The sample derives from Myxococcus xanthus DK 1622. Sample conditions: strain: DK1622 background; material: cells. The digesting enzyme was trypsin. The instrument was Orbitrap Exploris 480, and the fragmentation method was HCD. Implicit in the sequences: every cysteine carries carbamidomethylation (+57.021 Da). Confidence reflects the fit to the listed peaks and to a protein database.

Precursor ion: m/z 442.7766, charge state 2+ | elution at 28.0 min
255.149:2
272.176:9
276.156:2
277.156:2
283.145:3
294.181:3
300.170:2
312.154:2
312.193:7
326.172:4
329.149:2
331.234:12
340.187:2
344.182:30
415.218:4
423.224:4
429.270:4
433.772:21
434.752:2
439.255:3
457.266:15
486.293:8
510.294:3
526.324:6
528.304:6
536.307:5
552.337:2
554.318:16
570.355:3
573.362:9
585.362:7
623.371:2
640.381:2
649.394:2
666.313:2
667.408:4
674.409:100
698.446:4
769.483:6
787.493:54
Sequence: PLTELIAK [high, 99%]
Formula: C41H73N9O12; Monoisotopic mass: 883.5379 Da; Error: +0.9 ppm; Intensity explained: 79%; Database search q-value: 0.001; Protein match: Malate dehydrogenase (mdh, Q6ZZC6); Position in protein: 198-205; Organism: Myxococcus xanthus; Termini: one end was not made by the enzyme
Matched peaks:
255.149:2 = ?
272.176:9 = ?
276.156:2 = ?
277.156:2 = ?
283.145:3 = ?
294.181:3 = b3-18
300.170:2 = ?
312.154:2 = ?
312.193:7 = b3
326.172:4 = int. LTE-18
329.149:2 = ?
331.234:12 = y3
340.187:2 = ?
344.182:30 = int. LTE
415.218:4 = ?
423.224:4 = b4-18
429.270:4 = ?
433.772:21 = p-18^2
434.752:2 = ?
439.255:3 = ?
457.266:15 = int. LTEL
486.293:8 = ?
510.294:3 = ?
526.324:6 = a5
528.304:6 = ?
536.307:5 = b5-18
552.337:2 = ?
554.318:16 = b5
570.355:3 = ?
573.362:9 = y5
585.362:7 = ?
623.371:2 = ?
640.381:2 = ?
649.394:2 = b6-18
666.313:2 = ?
667.408:4 = b6
674.409:100 = y6
698.446:4 = ?
769.483:6 = y7-18
787.493:54 = y7